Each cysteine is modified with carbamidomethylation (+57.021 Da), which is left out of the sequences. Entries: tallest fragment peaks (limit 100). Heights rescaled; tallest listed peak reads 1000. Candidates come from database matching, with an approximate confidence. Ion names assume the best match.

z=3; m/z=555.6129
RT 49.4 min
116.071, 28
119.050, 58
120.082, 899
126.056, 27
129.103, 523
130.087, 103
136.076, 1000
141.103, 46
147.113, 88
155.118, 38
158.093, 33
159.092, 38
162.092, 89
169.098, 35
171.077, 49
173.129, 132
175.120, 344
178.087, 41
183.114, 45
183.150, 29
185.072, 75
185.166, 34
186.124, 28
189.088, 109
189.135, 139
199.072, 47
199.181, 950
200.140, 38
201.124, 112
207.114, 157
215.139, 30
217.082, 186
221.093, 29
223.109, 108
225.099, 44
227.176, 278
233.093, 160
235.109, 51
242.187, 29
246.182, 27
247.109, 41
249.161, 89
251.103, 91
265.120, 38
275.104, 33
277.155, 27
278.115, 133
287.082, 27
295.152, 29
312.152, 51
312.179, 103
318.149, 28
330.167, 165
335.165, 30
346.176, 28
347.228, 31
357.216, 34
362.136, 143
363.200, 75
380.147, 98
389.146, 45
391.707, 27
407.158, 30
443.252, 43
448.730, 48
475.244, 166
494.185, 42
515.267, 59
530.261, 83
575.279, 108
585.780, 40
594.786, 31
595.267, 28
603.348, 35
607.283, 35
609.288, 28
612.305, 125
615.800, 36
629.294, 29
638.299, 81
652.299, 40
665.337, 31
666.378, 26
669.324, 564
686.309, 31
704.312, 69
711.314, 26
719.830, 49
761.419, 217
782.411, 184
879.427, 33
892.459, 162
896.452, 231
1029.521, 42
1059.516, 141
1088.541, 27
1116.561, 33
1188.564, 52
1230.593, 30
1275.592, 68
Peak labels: y1 = 175.120, y2 = 312.179, y3 = 475.244, y4 = 612.305, y5 = 669.324, y5(2+) = 335.165, y6 = 782.411, y6(2+) = 391.707, y7 = 896.452, y7(2+) = 448.730, y8 = 1059.516, y8(2+) = 530.261, y9 = 1188.564, y9(2+) = 594.786, y10 = 1275.592, y10(2+) = 638.299, y11(2+) = 719.830, b2 = 227.176, y1-17 = 158.093, y2-17 = 295.152, y5-17 = 652.299, y7-17 = 879.427, y9-18(2+) = 585.780, y10-18(2+) = 629.294, y11-17(2+) = 711.314, a2 = 199.181, internal SE-28 = 189.088, internal SE-18 = 199.072, internal SE = 217.082, internal YS-28 = 223.109, internal YS-18 = 233.093, internal LY-28 = 249.161, internal YS = 251.103, internal LY = 277.155, internal YN = 278.115, internal YSE-18 = 362.136, internal YSE = 380.147, internal EYN-18 = 389.146, internal EYN = 407.158, imm. Y = 136.076
Top hit: LLYSEYNIGHYHR, high, 99%
Modifications: none | Formula: C77H109N21O21 | Monoisotopic mass: 1663.8107 Da | Explained intensity: 56% | Bonds covered: 11 of 12 | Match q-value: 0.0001 | From protein: Putative small heat shock protein (hsp, Q1PVQ3) | Species: Kuenenia stuttgartiensis | Observed mass: 1663.817 Da | Order taken from the database: none

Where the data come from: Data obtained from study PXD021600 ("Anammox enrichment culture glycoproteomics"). Organisms in this study: Candidatus Kuenenia stuttgartensis and Candidatus Brocadia sapporoensis. Conditions of this sample: material: enrichment culture biomass. Protease: trypsin. The measurements used Q Exactive as the mass spectrometer and HCD for fragmentation.